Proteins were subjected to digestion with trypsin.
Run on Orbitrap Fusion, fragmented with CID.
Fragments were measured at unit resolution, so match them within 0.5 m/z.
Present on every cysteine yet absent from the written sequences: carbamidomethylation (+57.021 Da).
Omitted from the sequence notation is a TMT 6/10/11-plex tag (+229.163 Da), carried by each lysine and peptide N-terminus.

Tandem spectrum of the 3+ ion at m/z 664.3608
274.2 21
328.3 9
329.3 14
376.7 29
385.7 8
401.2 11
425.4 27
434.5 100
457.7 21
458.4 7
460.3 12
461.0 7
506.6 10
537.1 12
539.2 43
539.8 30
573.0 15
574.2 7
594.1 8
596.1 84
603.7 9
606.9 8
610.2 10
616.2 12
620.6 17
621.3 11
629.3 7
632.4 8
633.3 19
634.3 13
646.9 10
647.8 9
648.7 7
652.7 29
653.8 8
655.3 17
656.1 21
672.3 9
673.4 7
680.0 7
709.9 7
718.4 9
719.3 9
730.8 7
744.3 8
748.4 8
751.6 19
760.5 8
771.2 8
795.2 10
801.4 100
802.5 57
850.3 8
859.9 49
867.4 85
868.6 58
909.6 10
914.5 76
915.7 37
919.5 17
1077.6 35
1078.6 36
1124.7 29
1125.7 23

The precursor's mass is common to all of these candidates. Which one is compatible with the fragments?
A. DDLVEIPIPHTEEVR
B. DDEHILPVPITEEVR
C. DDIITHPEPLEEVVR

Option A. The number of matched b and y ions is 19 for A, 7 for B and 7 for C.

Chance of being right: 99%
Interpreted peaks:
274.2	y2
385.7	y6^2+
425.4	y7-18^2+
434.5	y7^2+
460.3	b2
506.6	b7^2+
539.2	y9^2+
596.1	y10^2+
633.3	y5
672.3	b4
680.0	b10^2+
709.9	y12^2+
795.2	b12^2+
801.4	b5
802.5	b5 M+1
859.9	b13^2+
867.4	y7
868.6	y7 M+1
914.5	b6
915.7	b6 M+1
1077.6	y9
1124.7	b8
1125.7	b8 M+1